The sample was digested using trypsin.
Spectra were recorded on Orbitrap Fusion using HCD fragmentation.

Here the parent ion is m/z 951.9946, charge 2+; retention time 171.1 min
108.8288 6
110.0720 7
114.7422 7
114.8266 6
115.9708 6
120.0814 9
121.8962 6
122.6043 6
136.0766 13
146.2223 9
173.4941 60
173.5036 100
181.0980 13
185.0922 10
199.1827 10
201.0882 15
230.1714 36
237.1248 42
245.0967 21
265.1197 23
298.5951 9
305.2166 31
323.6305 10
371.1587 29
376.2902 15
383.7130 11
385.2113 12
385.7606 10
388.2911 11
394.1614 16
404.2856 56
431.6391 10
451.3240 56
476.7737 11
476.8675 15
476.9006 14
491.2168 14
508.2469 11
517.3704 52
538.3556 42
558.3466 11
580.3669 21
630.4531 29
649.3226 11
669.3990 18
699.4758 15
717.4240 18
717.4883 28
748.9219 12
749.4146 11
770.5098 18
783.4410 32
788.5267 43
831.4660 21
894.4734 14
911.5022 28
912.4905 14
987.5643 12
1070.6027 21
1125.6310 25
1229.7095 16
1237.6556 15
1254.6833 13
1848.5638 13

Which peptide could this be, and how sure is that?
TYEAALETIQNMSK[TMTpro]
Reliability: confident

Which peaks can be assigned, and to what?
y1 (451.3240), y2 (538.3556), y3 (669.3990), y4 (783.4410), y5 (911.5022), y7 (1125.6310), y8 (1254.6833), b2 (265.1197), b3 (394.1614), b6 (649.3226), y5-NH3 (894.4734), y8-NH3 (1237.6556), a2 (237.1248), int(EAAL) (385.2113), immonium Y (136.0766), tag ion (305.2166)

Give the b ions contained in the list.
b2, b3 and b6.

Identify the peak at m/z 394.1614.
The peak at m/z 394.1614 comes from b3, that is, the first 3 residues (TYE), charge 1+.

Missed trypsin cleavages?
No.